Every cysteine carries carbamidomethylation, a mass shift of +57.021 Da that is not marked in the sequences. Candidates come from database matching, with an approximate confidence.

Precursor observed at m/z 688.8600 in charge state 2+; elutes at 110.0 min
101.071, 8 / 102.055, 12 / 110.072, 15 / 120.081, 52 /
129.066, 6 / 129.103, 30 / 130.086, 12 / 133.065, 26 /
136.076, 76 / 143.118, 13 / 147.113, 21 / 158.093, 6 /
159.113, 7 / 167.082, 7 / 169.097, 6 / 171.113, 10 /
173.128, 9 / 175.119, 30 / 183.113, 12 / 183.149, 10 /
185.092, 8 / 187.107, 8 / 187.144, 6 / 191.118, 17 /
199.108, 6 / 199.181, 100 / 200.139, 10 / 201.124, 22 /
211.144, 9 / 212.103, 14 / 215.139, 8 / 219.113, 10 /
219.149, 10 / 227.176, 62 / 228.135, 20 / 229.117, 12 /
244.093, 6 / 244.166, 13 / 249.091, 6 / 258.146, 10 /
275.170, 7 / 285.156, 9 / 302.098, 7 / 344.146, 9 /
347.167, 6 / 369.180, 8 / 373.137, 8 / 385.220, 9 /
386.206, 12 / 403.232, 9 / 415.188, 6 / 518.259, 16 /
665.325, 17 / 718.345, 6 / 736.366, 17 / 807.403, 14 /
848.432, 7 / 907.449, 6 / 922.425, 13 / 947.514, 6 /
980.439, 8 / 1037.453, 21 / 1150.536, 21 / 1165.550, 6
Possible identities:
* LLLDDAAFDQQK (confident)
Error: +5.2 ppm
Cleavages seen: 10 of 11
Protein match: SKA complex subunit 1 (ska-1, Q9XWS0)
Residues: 42-53
Protein's organism: Caenorhabditis elegans
Observed mass: 1375.705 Da
Order not shown by the fragments: none
Fragment assignments:
Q immonium: 101.071
F immonium: 120.081
y1-H2O: 129.103
y1-NH3: 130.086
y1: 147.113
internal-AF-CO: 191.118
a2: 199.181
internal-LD-CO: 201.124
internal-AF: 219.113
b2: 227.176
internal-LD: 229.117
internal-DQ: 244.093
y2-NH3: 258.146
y2: 275.170
internal-DDA: 302.098
internal-LDD: 344.146
internal-DDAA: 373.137
y3-H2O: 385.220
y3-NH3: 386.206
y3: 403.232
y4: 518.259
y5: 665.325
y6-H2O: 718.345
y6: 736.366
y7: 807.403
y8: 922.425
y9: 1037.453
y10: 1150.536

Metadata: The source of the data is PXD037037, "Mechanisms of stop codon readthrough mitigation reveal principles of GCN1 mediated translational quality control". Species in the dataset: Caenorhabditis elegans and Homo sapiens. The proteins were cleaved with trypsin. MS/MS on Q Exactive HF, fragmentation by HCD.